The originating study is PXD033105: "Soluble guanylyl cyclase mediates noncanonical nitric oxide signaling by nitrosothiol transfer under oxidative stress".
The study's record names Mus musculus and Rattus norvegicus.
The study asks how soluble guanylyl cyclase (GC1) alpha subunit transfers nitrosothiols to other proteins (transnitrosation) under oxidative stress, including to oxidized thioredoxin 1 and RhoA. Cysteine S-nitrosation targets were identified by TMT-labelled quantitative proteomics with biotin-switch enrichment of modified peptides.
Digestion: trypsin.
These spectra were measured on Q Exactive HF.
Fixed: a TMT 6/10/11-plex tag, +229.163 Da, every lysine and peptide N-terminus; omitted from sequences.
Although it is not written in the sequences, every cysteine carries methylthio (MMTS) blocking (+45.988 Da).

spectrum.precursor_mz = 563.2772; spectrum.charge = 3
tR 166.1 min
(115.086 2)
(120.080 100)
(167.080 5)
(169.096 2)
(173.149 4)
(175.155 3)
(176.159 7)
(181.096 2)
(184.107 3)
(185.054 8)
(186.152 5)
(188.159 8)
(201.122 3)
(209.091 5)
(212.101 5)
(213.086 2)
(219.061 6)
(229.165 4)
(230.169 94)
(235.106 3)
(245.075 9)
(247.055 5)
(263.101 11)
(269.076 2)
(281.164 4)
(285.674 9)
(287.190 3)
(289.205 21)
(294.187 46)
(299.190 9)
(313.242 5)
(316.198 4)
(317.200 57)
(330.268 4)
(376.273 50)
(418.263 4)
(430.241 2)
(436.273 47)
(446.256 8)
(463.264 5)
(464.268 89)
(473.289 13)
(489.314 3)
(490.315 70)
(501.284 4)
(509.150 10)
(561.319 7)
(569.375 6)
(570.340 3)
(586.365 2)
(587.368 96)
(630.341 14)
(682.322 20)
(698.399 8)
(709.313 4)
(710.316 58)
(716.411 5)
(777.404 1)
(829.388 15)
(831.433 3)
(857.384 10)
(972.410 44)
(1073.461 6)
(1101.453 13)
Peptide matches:
1) SFPCFDEPNK [99%]
Mods: only the fixed ones
Bonds covered: 9 of 9
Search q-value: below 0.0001
Matched peaks:
120.080  imm(F)
587.368  y(3)
230.169  intact tag
464.268  b(2)
490.315  y(2)
710.316  b(4)
317.200  b(1)
376.273  y(1)
436.273  a(2)
294.187  y(3)++
972.410  b(6)
289.205  a(1)
682.322  a(4)
829.388  a(5)
473.289  y(2)-NH3
1101.453  b(7)
263.101  int. FD
509.150  int. PCFD
857.384  b(5)
245.075  int. DE
285.674  y(3)-NH3++
698.399  y(4)-H2O
446.256  b(2)-H2O
561.319  b(3)
219.061  int. PC-CO
1073.461  a(7)
716.411  y(4)
247.055  int. PC
212.101  int. PN
831.433  y(5)
570.340  y(3)-NH3
184.107  int. PN-CO
235.106  int. FD-CO